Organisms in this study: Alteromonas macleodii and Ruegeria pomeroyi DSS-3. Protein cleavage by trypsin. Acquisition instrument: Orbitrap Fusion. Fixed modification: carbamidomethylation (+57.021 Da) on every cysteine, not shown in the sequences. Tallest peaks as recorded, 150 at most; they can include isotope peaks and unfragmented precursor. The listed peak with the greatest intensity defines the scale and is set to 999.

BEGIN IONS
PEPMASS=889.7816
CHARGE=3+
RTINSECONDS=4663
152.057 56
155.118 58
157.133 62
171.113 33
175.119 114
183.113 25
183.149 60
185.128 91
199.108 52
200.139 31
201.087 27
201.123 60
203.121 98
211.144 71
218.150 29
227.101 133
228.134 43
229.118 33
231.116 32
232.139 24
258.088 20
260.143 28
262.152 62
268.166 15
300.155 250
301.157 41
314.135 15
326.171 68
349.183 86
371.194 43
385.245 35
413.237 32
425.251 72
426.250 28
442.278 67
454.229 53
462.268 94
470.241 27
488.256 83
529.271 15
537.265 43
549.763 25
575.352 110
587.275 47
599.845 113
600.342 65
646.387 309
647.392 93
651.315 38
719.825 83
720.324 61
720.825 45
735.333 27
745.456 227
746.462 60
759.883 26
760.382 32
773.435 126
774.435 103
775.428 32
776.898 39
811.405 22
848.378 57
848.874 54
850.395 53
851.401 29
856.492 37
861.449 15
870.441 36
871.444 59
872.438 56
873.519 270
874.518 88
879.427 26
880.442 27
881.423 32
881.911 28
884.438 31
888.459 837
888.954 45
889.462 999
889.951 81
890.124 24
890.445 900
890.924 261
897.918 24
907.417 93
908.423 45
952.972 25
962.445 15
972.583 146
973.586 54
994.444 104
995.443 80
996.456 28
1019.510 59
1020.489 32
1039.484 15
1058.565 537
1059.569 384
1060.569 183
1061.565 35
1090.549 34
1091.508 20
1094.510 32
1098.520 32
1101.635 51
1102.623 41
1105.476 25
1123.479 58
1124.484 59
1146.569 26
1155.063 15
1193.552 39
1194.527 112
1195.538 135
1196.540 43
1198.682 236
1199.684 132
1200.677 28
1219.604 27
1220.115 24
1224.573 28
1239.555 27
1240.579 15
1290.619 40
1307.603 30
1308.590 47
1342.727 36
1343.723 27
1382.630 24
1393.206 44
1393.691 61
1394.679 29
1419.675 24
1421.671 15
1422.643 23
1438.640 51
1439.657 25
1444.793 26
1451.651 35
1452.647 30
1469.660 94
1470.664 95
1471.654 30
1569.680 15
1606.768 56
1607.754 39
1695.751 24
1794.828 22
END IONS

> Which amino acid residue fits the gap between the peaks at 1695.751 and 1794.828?
The separation is 99.077, consistent with valine (V) at residue mass 99.068.

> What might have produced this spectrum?
VMKEYGTKDGDTGSPEVQVAILSSR (prob. 99%)

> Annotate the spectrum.
175.12: y1
203.12: a2
231.12: b2
262.15: y2
314.14: internal SPE
326.17: internal PEV
349.18: y3
385.25: internal AILS
454.23: internal PEVQ
462.27: y4
470.24: b4-H2O
488.26: b4
575.35: y5
599.85: y11++
600.34: y11++ iso1
646.39: y6
647.39: y6 iso1
651.32: b5
735.33: b14++
745.46: y7
746.46: y7 iso1
848.38: b16++
848.87: b16++ iso1
856.49: y8-NH3
873.52: y8
874.52: y8 iso1
897.92: b17++
972.58: y9
973.59: y9 iso1
1090.55: y21++
1091.51: b10-H2O
1101.64: y10
1146.57: y22-NH3++
1155.06: y22++
1198.68: y11
1199.68: y11 iso1
1200.68: y11 iso2
1224.57: b11
1307.60: b12-H2O
1308.59: b12-NH3
1342.73: y13
1343.72: y13 iso1
1382.63: b13
1451.65: b14-H2O
1452.65: b14-H2O iso1
1469.66: b14
1470.66: b14 iso1
1695.75: b16
1794.83: b17